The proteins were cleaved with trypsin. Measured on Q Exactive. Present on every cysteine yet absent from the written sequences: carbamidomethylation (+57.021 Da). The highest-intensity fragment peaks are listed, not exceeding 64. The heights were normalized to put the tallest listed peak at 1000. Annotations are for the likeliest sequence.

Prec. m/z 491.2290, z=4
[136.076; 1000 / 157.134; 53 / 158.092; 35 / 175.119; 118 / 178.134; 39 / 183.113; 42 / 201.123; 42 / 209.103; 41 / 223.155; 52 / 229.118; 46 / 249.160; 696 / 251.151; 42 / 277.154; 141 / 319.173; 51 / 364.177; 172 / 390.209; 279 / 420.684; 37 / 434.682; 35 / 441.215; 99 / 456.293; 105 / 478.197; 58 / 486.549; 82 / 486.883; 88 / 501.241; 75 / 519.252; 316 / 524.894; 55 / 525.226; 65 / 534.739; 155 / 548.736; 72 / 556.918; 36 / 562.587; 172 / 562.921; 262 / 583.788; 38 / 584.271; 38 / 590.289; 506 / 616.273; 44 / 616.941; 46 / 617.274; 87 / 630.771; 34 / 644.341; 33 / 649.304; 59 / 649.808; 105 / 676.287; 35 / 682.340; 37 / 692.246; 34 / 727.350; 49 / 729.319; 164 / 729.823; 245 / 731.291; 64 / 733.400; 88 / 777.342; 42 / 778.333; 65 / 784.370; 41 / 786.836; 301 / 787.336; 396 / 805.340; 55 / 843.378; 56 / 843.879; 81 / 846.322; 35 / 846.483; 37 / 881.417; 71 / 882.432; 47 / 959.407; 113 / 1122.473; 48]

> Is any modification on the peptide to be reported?
Nope.

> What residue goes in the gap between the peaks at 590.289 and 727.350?
The gap equals 137.061 and corresponds to histidine (H), which has a residue mass of 137.059.

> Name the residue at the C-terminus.
Arginine (R).

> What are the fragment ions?
136.08 → Imm-Y
249.16 → a2
590.29 → y6
519.25 → y5
390.21 → y4
562.92 → y15+++ iso1
729.82 → y13++ iso1
562.59 → y15+++
364.18 → y7++
729.32 → y13++
277.15 → b2
175.12 → y1
441.22 → y9++
486.88 → y13+++ iso1
617.27 → y16+++ iso1
486.55 → y13+++
843.88 → y15++ iso1
501.24 → y5-H2O
881.42 → y9
649.30 → y12++
843.38 → y15++
319.17 → y3
727.35 → y7
882.43 → y9 iso1
229.12 → int(LD)
616.94 → y16+++
201.12 → int(LD-CO)
209.10 → int(HA)
784.37 → y8
583.79 → y11++
158.09 → y1-NH3

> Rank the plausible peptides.
LYLDCMREPGHAEAGSR
Reliability: almost certain

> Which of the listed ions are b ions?
b2.

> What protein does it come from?
Epoxide hydrolase (ephF, A0A654T910), residues 195 to 211; number of other genes with the same peptide: 3.

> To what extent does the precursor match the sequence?
Computed m/z 491.2294, giving -0.7 ppm error.

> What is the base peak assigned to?
The peak at m/z 136.076 is Imm-Y: the immonium ion of tyrosine.